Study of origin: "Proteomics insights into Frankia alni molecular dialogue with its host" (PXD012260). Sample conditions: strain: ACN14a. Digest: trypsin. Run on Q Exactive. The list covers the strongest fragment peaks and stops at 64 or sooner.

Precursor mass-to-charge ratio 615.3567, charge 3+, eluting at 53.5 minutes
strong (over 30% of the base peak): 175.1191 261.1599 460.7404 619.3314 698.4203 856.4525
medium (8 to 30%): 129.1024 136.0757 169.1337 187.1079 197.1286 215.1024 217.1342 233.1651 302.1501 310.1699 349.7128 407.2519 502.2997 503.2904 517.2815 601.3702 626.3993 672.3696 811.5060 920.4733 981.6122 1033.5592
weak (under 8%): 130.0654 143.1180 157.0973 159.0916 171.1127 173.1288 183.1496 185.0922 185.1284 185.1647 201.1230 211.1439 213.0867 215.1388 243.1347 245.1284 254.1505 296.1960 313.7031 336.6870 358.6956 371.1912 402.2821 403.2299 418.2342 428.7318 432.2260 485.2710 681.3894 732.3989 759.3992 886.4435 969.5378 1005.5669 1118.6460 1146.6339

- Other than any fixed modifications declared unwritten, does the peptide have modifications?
  No modification to report.

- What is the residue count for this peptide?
  16 amino acid residues.

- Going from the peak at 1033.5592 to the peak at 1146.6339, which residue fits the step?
  The spacing of 113.0747 matches leucine or isoleucine (L/I), whose residue mass is 113.0841.

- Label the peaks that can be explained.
  175.1191 [y1], 403.2299 [y3], 502.2997 [y4], 601.3702 [y5], 698.4203 [y6], 349.7128 [y6^2+], 811.5060 [y7], 981.6122 [y9], 407.2519 [b3], 619.3314 [b5], 310.1699 [b5^2+], 358.6956 [b6^2+], 432.2260 [b7^2+], 920.4733 [b8], 460.7404 [b8^2+], 1033.5592 [b9], 517.2815 [b9^2+], 1146.6339 [b10], 485.2710 [y4-NH3], 681.3894 [y6-NH3], 1005.5669 [a9], 1118.6460 [a10], 143.1180 [internal GL-CO], 169.1337 [internal PV-CO], 171.1127 [internal GL], 183.1496 [internal LP-CO], 185.0922 [internal PD-CO], 197.1286 [internal PV], 211.1439 [internal LP], 213.0867 [internal PD], 217.1342 [internal PF-CO], 245.1284 [internal PF], 296.1960 [internal PVV], 302.1501 [internal PFG]

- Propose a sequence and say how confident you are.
  RLHPDPFGLLPVVVER - 99%

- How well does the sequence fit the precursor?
  The theoretical value, m/z 615.3562, yields a relative error of +0.8 ppm.

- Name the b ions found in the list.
  b3, b5, b6, b7, b8, b9 and b10.

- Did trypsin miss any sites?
  Yes: after R1 (1 in all).

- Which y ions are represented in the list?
  y1, y3, y4, y5, y6, y7 and y9.